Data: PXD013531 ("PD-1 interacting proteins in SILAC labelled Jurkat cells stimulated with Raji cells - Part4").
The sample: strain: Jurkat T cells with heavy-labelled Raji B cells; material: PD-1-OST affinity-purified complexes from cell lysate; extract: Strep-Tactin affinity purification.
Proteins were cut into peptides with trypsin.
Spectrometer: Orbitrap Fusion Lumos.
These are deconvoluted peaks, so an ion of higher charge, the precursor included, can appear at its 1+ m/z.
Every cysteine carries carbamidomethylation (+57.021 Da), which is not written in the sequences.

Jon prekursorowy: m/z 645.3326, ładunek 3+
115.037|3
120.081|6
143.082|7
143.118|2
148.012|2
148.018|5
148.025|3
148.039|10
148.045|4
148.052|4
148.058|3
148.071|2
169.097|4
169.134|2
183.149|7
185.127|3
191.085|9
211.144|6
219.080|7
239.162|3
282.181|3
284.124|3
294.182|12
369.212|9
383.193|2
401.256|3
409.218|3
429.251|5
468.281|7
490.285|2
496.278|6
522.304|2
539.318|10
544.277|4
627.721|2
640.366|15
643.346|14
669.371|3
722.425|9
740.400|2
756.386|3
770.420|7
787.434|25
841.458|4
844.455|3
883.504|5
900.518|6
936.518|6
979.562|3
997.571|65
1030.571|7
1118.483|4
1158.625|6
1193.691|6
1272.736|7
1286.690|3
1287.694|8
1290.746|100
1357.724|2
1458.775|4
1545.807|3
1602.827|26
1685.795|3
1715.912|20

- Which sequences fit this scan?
  #1 SMIGSTAQQFLTFLSHR(+10.01) 99%

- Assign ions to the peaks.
  y14 = 1602.827 | y15 = 1715.912 | a2 = 191.085 | y6 = 770.420 | y8 = 1030.571 | b2 = 219.080 | imm F = 120.081 | y9 = 1158.625 | y7 = 883.504 | y12 = 1458.775 | y1 = 185.127 | y10 = 1286.690 | y13 = 1545.807 | y3 = 409.218 | y5 = 669.371 | y4 = 522.304 | y11 = 1357.724

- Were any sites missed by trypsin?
  The peptide contains none.

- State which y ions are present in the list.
  y1, y3, y4, y5, y6, y7, y8, y9, y10, y11, y12, y13, y14 and y15.